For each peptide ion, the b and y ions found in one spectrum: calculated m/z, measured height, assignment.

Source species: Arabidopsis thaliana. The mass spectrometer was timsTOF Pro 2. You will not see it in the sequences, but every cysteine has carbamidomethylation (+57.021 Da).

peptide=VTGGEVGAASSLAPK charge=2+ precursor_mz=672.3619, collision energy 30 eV
mz:444.209 ab:100 b5
mz:515.319 ab:77 y5
mz:543.277 ab:64 b6
mz:673.388 ab:80 y7
mz:742.373 ab:42 b9
mz:744.425 ab:75 y8
mz:801.446 ab:75 y9
mz:900.515 ab:71 y10
mz:1086.579 ab:44 y12
mz:1143.600 ab:77 y13
mz:1244.648 ab:40 y14

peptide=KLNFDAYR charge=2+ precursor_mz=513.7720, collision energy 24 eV
mz:409.219 ab:65 y3
mz:524.246 ab:65 y4
mz:671.315 ab:93 y5
mz:785.358 ab:100 y6
mz:852.425 ab:35 b7
mz:898.442 ab:79 y7

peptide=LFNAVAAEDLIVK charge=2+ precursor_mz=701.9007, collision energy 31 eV
mz:261.160 ab:90 b2
mz:375.203 ab:100 b3
mz:446.240 ab:77 b4
mz:545.308 ab:62 b5
mz:587.376 ab:90 y5
mz:616.345 ab:42 b6
mz:716.419 ab:67 y6
mz:787.456 ab:7 y7
mz:816.425 ab:62 b8
mz:858.493 ab:62 y8
mz:931.452 ab:66 b9
mz:957.562 ab:19 y9
mz:1028.599 ab:40 y10
mz:1142.642 ab:74 y11

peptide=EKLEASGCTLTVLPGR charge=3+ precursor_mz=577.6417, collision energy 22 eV
mz:329.193 ab:53 y3
mz:442.277 ab:62 y4
mz:500.271 ab:57 b4
mz:541.346 ab:71 y5
mz:595.790 ab:94 b11^2+
mz:642.393 ab:94 y6
mz:658.341 ab:17 b6
mz:755.477 ab:100 y7
mz:856.525 ab:87 y8
mz:875.393 ab:13 b8
mz:976.440 ab:39 b9
mz:1089.525 ab:69 b10
mz:1190.572 ab:56 b11

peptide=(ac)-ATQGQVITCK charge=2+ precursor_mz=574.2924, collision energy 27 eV
mz:400.183 ab:62 b4
mz:408.191 ab:100 y3
mz:521.275 ab:89 y4
mz:620.344 ab:59 y5
mz:627.310 ab:79 b6
mz:740.394 ab:85 b7
mz:748.402 ab:83 y6
mz:805.424 ab:56 y7
mz:841.441 ab:98 b8
mz:933.482 ab:83 y8
mz:1034.530 ab:37 y9

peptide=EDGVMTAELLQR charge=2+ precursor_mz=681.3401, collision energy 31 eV
mz:302.098 ab:88 b3
mz:303.178 ab:67 y2
mz:529.346 ab:50 y4
mz:658.388 ab:100 y5
mz:830.473 ab:56 y7
mz:961.514 ab:64 y8
mz:1060.582 ab:32 y9
mz:1117.603 ab:79 y10

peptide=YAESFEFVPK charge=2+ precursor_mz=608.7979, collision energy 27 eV
mz:235.108 ab:99 b2
mz:244.166 ab:100 y2
mz:364.150 ab:81 b3
mz:619.345 ab:67 y5
mz:727.293 ab:72 b6
mz:766.413 ab:95 y6
mz:853.445 ab:100 y7
mz:982.488 ab:94 y8
mz:1053.525 ab:29 y9

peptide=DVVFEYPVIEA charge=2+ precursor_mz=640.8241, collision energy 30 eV
mz:461.239 ab:88 b4
mz:528.303 ab:50 y5
mz:590.282 ab:89 b5
mz:949.467 ab:91 b8
mz:967.477 ab:100 y8
mz:1062.551 ab:71 b9
mz:1066.546 ab:77 y9

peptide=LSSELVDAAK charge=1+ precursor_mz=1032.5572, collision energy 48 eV
mz:404.214 ab:46 y4
mz:503.282 ab:60 y5
mz:530.282 ab:79 b5
mz:616.366 ab:41 y6
mz:629.350 ab:79 b6
mz:745.409 ab:100 y7
mz:886.452 ab:89 b9